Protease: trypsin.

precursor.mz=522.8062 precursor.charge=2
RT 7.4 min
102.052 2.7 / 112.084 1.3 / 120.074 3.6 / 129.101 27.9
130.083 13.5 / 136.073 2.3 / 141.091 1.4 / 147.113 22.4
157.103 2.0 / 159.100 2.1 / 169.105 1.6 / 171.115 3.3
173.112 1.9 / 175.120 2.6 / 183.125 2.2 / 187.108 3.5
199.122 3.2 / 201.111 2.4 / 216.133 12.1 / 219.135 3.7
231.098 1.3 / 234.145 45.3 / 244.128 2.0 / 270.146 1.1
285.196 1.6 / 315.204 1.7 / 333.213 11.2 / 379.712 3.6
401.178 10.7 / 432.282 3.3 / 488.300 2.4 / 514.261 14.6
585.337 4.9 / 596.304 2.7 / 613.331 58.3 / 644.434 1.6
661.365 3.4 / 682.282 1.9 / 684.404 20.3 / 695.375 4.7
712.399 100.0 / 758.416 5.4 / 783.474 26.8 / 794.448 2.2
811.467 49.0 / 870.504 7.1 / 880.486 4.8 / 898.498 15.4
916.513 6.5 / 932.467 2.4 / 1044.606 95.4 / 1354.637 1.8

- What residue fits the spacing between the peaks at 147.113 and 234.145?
  A difference of 87.032 is observed; it matches serine (S), residue mass 87.032.

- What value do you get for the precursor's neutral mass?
  Neutral mass: 1043.598 Da; formula: (m/z − 1.00728) × 2.

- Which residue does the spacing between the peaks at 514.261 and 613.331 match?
  With a residue mass of 99.068, valine (V) matches the gap of 99.070.

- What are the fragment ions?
  y1 +K at 147.113 | y2 +S at 234.145 | y3 +V at 333.213 | y4 +V at 432.282 | y6 +LV at 644.434 | b3 +RED at 401.178 | b4 +L at 514.261 | b5 +V at 613.331 | b6 +V at 712.399 | b7 +V at 811.467 | b8 +S at 898.498 | y1-H2O at 129.101 | y2-H2O at 216.133 | y3-H2O at 315.204 | b5-NH3 at 596.304 | b6-NH3 at 695.375 | b7-NH3 at 794.448 | b8-H2O at 880.486 | a5 at 585.337 | a6 at 684.404 | a7 at 783.474 | a8 at 870.504 | parent at 1044.606 | int(VS) at 187.108

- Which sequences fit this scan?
  REDLVVVSK
Reliability: near certain, 99%

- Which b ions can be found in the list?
  b3, b4, b5, b6, b7 and b8.